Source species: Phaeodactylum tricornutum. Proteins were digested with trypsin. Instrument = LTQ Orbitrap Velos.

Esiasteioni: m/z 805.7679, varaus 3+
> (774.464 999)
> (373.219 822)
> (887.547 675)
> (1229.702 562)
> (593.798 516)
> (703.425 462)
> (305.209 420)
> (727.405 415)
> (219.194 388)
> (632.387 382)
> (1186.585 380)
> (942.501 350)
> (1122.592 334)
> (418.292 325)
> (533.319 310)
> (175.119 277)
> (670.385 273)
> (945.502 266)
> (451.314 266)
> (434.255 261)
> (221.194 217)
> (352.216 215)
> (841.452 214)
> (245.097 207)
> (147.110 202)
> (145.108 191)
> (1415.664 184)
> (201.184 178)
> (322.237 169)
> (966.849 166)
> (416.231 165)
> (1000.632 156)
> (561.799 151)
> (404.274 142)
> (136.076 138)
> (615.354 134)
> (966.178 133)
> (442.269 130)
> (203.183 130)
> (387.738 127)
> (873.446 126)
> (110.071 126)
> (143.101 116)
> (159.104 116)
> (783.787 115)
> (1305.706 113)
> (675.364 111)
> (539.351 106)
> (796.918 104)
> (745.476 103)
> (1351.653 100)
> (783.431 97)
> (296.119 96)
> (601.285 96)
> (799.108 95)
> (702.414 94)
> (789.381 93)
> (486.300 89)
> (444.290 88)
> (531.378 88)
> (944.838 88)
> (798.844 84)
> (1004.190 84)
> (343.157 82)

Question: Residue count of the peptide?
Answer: A total of 20 residues.

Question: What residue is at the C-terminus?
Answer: Arginine (R)

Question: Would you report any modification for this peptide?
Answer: Yes, this peptide carries an iTRAQ 8-plex tag on the N-terminus and oxidation on M11.

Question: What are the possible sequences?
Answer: [iTRAQ8plex]-EVVAALLNDPM[Oxidation]TNGPSLPTR
Confidence: confident, 99%

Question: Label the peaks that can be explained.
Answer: 774.464: b5, 373.219: y3, 887.547: b6, 1229.702: b9, 593.798: y11(2+), 703.425: b4, 305.209: intact tag, 727.405: y7, 632.387: b3, 1186.585: y11, 942.501: y9, 1122.592: y11-64, 533.319: b2, 175.119: y1, 670.385: y6, 434.255: b1, 841.452: y8, 245.097: int. PM[Oxidation], 1415.664: y13, 1000.632: b7, 561.799: y11-64(2+), 1351.653: y13-64, 486.300: y4

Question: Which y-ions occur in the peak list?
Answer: y1, y3, y4, y6, y7, y8, y9, y11 and y13.

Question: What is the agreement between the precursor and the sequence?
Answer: By calculation the m/z is 805.7667, which means an error of +1.5 ppm.

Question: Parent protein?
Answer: Uncharacterized protein (PTTT1_LOCUS37177, A0A8J9TAU0), residues 25 to 44.